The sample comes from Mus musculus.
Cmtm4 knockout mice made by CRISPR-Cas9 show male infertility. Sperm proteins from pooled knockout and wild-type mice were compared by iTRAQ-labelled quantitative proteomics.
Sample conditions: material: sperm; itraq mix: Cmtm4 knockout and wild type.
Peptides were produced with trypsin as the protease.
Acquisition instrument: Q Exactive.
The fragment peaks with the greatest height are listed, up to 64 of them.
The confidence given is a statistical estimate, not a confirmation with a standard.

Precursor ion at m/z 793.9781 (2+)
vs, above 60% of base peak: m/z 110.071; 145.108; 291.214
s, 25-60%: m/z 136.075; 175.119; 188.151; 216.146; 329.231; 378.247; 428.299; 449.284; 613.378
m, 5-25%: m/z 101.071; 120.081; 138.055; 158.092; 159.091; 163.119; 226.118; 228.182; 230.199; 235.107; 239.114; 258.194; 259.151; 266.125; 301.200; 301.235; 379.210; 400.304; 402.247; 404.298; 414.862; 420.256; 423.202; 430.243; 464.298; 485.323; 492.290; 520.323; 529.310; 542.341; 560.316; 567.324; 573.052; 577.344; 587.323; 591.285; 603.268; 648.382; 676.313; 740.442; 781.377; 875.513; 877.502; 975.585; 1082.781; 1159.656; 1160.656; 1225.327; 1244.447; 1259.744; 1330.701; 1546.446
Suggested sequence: (+144.10)-ALVGGAVGGLAGAASK(+144.10)
Est. probability: 99%
Theoretical neutral mass: 1585.9395 Da | Matched intensity: 48% | Order taken from the database: G8-L10
Fragment assignments: 291.214: y1 | 145.108: whole tag | 216.146: b1 | 329.231: b2 | 378.247: y2 | 188.151: a1 | 428.299: b3 | 449.284: y3 | 613.378: b6 | 648.382: y6 | 542.341: b5 | 875.513: y9 | 400.304: a3 | 1160.656: y13 13C | 577.344: y5 | 301.235: a2 | 1159.656: y13 | 560.316: y5-NH3 | 485.323: b4 | 520.323: y4